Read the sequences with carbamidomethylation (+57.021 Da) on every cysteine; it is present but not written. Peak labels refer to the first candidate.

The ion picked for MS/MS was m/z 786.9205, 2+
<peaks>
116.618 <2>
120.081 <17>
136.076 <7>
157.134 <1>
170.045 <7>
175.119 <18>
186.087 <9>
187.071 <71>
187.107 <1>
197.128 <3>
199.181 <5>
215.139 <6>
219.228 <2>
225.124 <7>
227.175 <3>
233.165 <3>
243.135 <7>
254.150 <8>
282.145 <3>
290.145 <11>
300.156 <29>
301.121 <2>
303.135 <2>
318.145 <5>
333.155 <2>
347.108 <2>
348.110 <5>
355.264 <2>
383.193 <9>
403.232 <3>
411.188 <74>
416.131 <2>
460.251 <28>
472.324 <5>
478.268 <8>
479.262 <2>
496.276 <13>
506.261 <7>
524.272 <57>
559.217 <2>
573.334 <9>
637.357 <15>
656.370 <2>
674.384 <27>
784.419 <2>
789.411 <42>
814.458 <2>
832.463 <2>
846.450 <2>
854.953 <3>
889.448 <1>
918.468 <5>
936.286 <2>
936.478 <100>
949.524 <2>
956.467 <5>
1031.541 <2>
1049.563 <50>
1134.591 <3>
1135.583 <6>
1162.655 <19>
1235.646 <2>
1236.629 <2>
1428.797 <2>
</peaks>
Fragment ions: 120.08 (Imm-F), 175.12 (y1), 187.07 (int GE), 197.13 (a2), 199.18 (int LL-CO), 215.14 (int TL), 225.12 (b2), 227.18 (int LL), 243.14 (int EL), 254.15 (a3), 282.15 (b3), 290.15 (y2), 300.16 (int LGE), 383.19 (a4), 403.23 (y3), 411.19 (b4), 460.25 (y4), 496.28 (a5), 506.26 (b5-H2O), 524.27 (b5), 573.33 (y5), 637.36 (b6), 656.37 (y6-H2O), 674.38 (y6), 784.42 (b7), 789.41 (y7), 918.47 (y8-H2O), 936.48 (y8), 1049.56 (y9), 1162.66 (y10)
Putative peptide: [-17.0265]-QLGELLFDTLGLDR
ID confidence: firm
Modified residues: cyclisation to pyroglutamate on the N-terminus; Mass error: +4.4 ppm; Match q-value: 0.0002; Measured neutral mass: 1571.826 Da; Order not fixed by the main ion series: Q1-L2

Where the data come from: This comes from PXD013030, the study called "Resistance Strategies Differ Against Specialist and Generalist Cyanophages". Recorded for this sample: organism: Synechococcus; treatment: cyanophage infection. The digestion used trypsin. The instrument was Q Exactive, and the fragmentation method was HCD.